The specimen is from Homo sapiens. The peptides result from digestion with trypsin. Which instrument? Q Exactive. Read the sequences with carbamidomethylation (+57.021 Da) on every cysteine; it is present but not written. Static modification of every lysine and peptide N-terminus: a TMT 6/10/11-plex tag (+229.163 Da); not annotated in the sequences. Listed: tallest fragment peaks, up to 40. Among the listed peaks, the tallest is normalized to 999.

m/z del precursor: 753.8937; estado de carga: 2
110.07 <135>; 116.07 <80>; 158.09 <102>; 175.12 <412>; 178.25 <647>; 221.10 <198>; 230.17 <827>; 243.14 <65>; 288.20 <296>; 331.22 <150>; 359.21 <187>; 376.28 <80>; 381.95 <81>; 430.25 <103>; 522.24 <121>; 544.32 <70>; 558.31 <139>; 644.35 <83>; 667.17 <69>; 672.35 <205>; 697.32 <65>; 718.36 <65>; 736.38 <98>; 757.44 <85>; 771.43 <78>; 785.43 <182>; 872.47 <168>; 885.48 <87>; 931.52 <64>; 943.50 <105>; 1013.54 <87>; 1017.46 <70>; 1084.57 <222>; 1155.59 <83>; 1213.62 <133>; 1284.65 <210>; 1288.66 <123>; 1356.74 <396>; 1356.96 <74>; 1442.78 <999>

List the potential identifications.
EAQNLSAM(ox)EIR
ID confidence: near certain, 99%
Other candidates: n/a

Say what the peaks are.
230.17 [cleaved tag] | 175.12 [y1] | 288.20 [y2] | 1084.57 [y10-CH4SO] | 672.35 [b4] | 359.21 [b1] | 785.43 [b5] | 872.47 [b6] | 331.22 [a1] | 558.31 [b3] | 943.50 [b7] | 430.25 [b2] | 885.48 [y8-CH4SO] | 1013.54 [y9-CH4SO] | 757.44 [a5] | 1155.59 [b9-CH4SO] | 644.35 [a4] | 771.43 [y7-CH4SO]